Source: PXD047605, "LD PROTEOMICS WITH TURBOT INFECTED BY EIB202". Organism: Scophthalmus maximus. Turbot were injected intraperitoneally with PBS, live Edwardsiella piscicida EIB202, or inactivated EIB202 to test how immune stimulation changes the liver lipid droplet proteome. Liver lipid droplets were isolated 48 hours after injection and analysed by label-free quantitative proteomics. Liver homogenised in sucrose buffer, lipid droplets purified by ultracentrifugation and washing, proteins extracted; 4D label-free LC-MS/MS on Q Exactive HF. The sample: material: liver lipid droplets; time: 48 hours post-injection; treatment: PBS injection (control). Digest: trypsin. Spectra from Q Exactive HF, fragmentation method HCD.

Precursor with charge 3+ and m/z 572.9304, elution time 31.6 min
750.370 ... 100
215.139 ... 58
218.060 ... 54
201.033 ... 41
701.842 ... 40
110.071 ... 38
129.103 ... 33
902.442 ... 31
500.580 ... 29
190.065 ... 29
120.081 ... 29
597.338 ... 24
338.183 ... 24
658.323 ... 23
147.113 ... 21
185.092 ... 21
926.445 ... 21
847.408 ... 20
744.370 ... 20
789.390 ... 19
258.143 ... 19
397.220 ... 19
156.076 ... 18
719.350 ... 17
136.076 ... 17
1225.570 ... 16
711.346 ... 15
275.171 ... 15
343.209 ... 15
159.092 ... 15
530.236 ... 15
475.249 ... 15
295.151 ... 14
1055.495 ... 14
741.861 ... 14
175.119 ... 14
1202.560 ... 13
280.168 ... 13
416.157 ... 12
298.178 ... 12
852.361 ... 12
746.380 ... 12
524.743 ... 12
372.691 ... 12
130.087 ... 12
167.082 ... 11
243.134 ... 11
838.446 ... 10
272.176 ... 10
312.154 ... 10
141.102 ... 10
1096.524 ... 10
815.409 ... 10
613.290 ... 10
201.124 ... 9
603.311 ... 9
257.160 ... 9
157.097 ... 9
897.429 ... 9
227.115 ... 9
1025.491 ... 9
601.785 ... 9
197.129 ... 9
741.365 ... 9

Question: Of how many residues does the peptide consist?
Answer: 14 residues long.

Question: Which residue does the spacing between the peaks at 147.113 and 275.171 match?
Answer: The step is 128.058; glutamine (Q) has residue mass 128.059 and matches it.

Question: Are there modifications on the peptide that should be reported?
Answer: Yes, the peptide has carbamidomethylation on C2.

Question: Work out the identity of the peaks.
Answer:
m/z 147.11: y_1
m/z 275.17: y_2
m/z 475.25: y_4
m/z 603.31: y_5
m/z 789.39: y_6
m/z 926.45: y_7
m/z 1055.50: y_8
m/z 1202.56: y_9
m/z 601.79: y_9++
m/z 658.32: y_10++
m/z 701.84: y_11++
m/z 750.37: y_12++
m/z 500.58: y_12+++
m/z 218.06: b_2
m/z 129.10: y_1-H2O
m/z 130.09: y_1-NH3
m/z 257.16: y_2-H2O
m/z 258.14: y_2-NH3
m/z 741.37: y_12-H2O++
m/z 741.86: y_12-NH3++
m/z 190.07: a_2
m/z 157.10: internal-PS-CO
m/z 167.08: internal-PS-H2O
m/z 185.09: internal-PS
m/z 201.12: internal-SL
m/z 280.17: internal-PSL-H2O
m/z 298.18: internal-PSL
m/z 711.35: internal-PSLFEH
m/z 110.07: imm. H
m/z 120.08: imm. F
m/z 159.09: imm. W

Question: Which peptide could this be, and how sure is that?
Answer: GC[Carbamidomethyl]PSLFEHWQAEQK, secure